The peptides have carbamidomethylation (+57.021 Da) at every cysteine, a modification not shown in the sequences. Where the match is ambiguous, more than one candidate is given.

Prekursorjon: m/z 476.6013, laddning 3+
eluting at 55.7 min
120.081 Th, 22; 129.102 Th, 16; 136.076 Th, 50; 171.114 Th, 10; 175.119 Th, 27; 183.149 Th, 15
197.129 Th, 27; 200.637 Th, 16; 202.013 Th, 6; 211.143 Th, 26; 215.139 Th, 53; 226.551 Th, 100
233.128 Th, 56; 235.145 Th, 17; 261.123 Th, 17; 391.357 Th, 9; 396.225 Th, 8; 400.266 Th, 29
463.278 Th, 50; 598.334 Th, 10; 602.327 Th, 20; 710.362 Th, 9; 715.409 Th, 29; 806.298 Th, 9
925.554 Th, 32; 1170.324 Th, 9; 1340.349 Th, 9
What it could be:
* ELPYPLLSDPKR, probability 90%
Molecular formula: C66H106N16O19; Theoretical neutral mass: 1426.7820 Da; Error: +0.0 ppm; Intensity explained: 62%; Cleavages seen: 5 of 11; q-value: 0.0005; Protein match: thioredoxin-dependent peroxiredoxin (FOMPIDRAFT_1027555, S8EP52); Position in protein: 166-177; Precursor neutral mass: 1426.782 Da
Ion assignments: y1 at 175.119, y3 at 400.266, y3++ at 200.637, y5 at 602.327, y6 at 715.409, y8 at 925.554, y8++ at 463.278, a2 at 215.139, int LP-CO at 183.149, int LP at 211.143, int PY-CO at 233.128, int PY at 261.123, Imm-Y at 136.076

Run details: Sample organism: Fomitopsis pinicola. The protease here was trypsin. MS/MS acquired on Orbitrap Exploris 480.